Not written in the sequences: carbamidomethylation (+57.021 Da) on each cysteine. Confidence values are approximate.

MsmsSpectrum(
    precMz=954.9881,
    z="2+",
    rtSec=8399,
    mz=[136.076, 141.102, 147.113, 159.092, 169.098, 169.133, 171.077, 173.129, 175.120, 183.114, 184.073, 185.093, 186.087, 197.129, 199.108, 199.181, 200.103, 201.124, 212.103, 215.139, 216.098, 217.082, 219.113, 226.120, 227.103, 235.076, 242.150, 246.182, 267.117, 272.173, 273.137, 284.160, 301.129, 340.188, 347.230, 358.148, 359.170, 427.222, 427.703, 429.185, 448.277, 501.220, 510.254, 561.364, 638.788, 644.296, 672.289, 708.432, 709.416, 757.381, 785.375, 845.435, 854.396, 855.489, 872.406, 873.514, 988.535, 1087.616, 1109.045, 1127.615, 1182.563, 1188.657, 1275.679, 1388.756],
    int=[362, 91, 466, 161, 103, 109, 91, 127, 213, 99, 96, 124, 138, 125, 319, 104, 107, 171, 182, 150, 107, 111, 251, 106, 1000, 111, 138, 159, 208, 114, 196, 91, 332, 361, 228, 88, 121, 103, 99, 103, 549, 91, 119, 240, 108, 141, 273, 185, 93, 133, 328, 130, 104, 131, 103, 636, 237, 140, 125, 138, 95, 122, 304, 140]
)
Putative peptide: YMPEISTVDPSQLTSIK (very high, 99%)
Modifications: none | Precursor error: +3.5 ppm | Intensity explained: 35% | Bonds covered: 10 of 16 | From protein: Small ribosomal subunit protein eS17 (rps-17, O01692) | Residues: 84-100 | Taxon: Caenorhabditis elegans | Neutral mass: 1907.962 Da
Peak annotations: 147.113 [y1] | 347.230 [y3] | 448.277 [y4] | 561.364 [y5] | 873.514 [y8] | 988.535 [y9] | 1087.616 [y10] | 1188.657 [y11] | 1275.679 [y12] | 1388.756 [y13] | 855.489 [y8-H2O] | 267.117 [a2] | 340.188 [int(PEI)] | 427.222 [int(PEIS)] | 136.076 [imm(Y)]

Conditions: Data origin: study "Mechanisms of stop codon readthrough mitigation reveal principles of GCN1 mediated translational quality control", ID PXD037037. The study's record names Caenorhabditis elegans and Homo sapiens. The proteins were cleaved with trypsin. Mass spectrometer: Q Exactive HF. Fragmentation method: HCD.